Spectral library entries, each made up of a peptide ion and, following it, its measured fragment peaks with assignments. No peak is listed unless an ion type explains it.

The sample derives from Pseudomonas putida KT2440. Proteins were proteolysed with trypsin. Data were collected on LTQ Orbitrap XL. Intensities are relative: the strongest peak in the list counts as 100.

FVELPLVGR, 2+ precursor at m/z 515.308
> 72.081 / 21 imm V
> 86.097 / 22 imm L/I
> 120.081 / 77 imm F
> 175.118 / 5 y(1)
> 219.149 / 100 a(2)
> 247.144 / 44 b(2)
> 271.176 / 15 y(5)^2
> 376.186 / 27 b(3)
> 541.344 / 89 y(5)
> 654.428 / 20 y(6)
> 783.470 / 64 y(7)
Confidence: 99%